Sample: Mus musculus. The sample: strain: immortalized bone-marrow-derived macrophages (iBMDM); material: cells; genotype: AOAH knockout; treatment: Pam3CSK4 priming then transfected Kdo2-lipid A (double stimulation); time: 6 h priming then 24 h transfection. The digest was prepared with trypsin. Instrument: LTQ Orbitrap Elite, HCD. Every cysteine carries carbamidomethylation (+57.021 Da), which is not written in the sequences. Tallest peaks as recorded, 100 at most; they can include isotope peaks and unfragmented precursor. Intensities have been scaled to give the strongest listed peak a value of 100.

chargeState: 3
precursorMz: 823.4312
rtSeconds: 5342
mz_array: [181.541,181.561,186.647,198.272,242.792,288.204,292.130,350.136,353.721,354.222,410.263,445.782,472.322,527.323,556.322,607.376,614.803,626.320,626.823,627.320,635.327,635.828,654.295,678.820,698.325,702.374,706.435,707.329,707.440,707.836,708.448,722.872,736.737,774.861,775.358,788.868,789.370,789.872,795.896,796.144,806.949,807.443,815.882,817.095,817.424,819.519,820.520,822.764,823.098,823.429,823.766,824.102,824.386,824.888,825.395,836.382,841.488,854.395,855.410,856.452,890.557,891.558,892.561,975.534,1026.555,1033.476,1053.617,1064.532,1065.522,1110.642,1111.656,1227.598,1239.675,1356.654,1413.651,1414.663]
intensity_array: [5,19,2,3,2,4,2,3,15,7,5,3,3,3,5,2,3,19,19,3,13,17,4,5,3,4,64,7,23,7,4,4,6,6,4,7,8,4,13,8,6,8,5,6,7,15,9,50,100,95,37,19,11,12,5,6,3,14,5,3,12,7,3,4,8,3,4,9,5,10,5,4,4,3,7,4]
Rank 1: CAPPAAGFLYWVGASTIAYLALR, less likely, 35%
Ion assignments:
288.204 → y2
706.435 → y6
353.721 → y6²⁺
819.519 → y7
410.263 → y7²⁺
354.222 → y6²⁺+i
707.440 → y6+i
708.448 → y6+2i
820.520 → y7+i